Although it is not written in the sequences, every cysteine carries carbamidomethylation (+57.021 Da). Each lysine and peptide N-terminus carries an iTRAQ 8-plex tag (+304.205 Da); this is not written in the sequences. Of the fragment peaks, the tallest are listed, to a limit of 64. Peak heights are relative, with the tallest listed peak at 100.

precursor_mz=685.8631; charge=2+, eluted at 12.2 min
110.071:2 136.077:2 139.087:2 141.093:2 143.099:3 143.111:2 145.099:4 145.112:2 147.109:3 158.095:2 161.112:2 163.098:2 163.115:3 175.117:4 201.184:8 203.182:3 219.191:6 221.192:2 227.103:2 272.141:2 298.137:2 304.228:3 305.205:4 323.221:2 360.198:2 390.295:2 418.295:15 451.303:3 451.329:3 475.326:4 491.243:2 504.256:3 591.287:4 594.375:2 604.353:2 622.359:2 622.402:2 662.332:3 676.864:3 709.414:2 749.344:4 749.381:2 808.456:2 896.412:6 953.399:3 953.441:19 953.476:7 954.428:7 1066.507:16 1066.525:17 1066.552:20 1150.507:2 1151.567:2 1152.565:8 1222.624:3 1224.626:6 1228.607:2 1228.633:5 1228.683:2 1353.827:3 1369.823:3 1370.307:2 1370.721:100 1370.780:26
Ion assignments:
y1 +R 175.117
y4 +AGG 360.198
y6 +GS 504.256
y7 +S 591.287
y8 +A 662.332
y9 +S 749.344
y10 +F 896.412
y11 +G 953.441
b1 +L 418.295
b2 +G 475.326
b4 +FS 709.414
y1-NH3 158.095
a1 390.295
precursor-H2O++ 676.864
precursor 1370.721
Match: LGFSASGSAGGR - 99%
Monoisotopic mass: 1369.7257 Da; Error: -10.2 ppm; Matched intensity: 45%; Taxon: Arachis hypogaea; Stretches of unproven order: G7-S8, A9-G11

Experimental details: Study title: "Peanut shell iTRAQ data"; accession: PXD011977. Source organism: Arachis hypogaea. Experimental condition: run type: fraction series; material: shell; extract: high-pH reversed-phase peptide fraction; itraq channels: mixed treatment conditions. Enzymatic digestion was performed using trypsin. Measurements were performed with TripleTOF 5600 as the instrument.